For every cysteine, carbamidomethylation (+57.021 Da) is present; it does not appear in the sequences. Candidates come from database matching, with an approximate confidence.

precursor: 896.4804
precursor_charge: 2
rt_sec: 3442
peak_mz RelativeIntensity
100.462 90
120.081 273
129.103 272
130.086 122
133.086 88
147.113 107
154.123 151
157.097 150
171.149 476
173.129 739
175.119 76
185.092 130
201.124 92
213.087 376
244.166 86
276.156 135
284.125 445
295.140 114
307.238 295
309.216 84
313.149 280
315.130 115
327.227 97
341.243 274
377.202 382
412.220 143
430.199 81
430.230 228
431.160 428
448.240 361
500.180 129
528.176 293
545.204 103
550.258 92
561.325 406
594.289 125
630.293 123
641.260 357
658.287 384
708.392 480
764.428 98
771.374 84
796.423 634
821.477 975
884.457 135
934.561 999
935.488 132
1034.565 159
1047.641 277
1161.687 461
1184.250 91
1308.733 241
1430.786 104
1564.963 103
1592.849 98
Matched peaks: 147.113 -> y1 +K | 276.156 -> y2 +E | 377.202 -> y3 +T | 448.240 -> y4 +A | 561.325 -> y5 +L | 708.392 -> y6 +F | 821.477 -> y7 +L | 934.561 -> y8 +I | 1047.641 -> y9 +L | 1161.687 -> y10 +N | 1308.733 -> y11 +M[Oxidation] | 796.423 -> y14²⁺ +PDA | 201.124 -> b2 +SI | 129.103 -> y1-H2O | 130.086 -> y1-NH3 | 430.230 -> y4-H2O | 1430.786 -> y13-CH4SO | 764.428 -> y14-CH4SO²⁺ | 173.129 -> a2 | 185.092 -> internal PD-CO | 213.087 -> internal PD | 284.125 -> internal PDA | 431.160 -> internal PDAM[Oxidation] | 545.204 -> internal PDAM[Oxidation]N | 658.287 -> internal PDAM[Oxidation]NL | 120.081 -> Imm-F
Peptide matches:
* SIPDAM[Oxidation]NLILFLATEK	confident, 99%
Modified residues: oxidation on M6 | Backbone bonds with an ion: 12 of 15 | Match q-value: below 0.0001 | Species: Mus musculus

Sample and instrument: The biological material was derived from Mus musculus. Recorded for this sample: strain: NIH3T3; material: cell lysate; extract: biotinylated 20(S)-hydroxycholesterol probe pulldown. The digestion used trypsin. Peptide fragmentation: HCD.